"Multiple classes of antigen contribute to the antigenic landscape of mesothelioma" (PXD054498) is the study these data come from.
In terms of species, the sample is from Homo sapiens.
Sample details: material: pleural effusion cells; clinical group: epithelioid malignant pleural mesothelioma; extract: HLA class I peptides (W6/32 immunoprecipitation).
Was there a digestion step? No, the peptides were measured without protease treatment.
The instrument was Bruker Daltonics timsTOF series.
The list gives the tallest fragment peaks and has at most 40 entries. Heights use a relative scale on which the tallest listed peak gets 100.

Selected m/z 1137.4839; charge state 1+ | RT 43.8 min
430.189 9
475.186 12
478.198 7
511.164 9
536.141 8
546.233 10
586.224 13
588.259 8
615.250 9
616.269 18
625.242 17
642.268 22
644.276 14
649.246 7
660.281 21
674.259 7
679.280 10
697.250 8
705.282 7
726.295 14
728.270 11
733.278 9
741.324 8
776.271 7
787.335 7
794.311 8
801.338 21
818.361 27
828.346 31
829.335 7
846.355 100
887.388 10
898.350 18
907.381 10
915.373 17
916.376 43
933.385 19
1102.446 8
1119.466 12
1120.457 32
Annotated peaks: y3 478.198 | y5 679.280 | y6 794.311 | y7 907.381 | b5 546.233 | b6 660.281 | b7 846.355 | b8 933.385 | y6-H2O 776.271 | b6-H2O 642.268 | b7-H2O 828.346 | b7-NH3 829.335 | b8-H2O 915.373 | b8-NH3 916.376 | a7 818.361 | p-H2O 1119.466 | p-NH3 1120.457 | int(LDSN) 430.189 | int(SNWS) 475.186
Best hit: TELDSNWSW
Conf.: 0.99
Molecular formula: C51H68N12O18
Calculated mass: 1136.4775 Da
Share of listed intensity explained: 64%
Cleavages seen: 7 of 8
Source protein: ADP-ribosylation factor GTPase-activating protein 3 (ARFGAP3, Q9NP61)
Protein positions: 65-73